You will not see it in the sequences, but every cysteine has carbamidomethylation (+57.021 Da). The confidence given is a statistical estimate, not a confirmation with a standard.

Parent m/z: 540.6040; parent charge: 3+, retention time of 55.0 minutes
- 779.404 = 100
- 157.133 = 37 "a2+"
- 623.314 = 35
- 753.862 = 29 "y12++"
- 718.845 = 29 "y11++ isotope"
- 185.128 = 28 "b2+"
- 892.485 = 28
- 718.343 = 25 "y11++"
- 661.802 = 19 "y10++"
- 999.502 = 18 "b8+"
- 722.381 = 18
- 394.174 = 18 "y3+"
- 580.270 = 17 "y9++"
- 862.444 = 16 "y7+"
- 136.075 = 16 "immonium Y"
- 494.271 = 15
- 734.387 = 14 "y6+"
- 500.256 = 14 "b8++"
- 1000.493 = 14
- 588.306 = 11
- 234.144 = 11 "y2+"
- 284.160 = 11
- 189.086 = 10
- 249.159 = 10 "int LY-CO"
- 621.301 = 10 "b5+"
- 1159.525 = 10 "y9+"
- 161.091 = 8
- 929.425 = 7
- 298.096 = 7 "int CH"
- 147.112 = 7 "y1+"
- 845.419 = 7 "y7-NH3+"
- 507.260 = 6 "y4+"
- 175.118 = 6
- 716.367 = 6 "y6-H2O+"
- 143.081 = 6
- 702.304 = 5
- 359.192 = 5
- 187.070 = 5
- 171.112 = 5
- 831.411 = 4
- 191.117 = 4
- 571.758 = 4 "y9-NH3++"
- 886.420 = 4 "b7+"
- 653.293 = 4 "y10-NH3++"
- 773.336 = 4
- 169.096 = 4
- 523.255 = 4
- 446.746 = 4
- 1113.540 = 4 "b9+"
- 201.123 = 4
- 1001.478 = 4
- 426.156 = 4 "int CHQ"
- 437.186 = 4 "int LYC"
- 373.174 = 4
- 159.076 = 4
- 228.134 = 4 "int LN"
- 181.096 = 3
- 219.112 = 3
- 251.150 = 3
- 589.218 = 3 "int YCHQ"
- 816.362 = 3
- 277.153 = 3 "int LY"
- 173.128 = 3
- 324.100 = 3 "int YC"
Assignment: IALYCHQLNICSK (confident)
Modifications: only the fixed ones
Matched intensity: 53%
Bonds covered: 12 of 12
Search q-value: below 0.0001
Neutral mass: 1618.790 Da

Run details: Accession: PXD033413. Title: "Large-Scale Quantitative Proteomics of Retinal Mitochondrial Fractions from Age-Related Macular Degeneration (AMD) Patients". organism=Homo sapiens. Sample conditions: material: retinal pigment epithelium, organelle-enriched fraction; clinical group: early AMD (Minnesota Grading System stage 2). Digestion enzyme: trypsin. Data were collected on Orbitrap Fusion Lumos.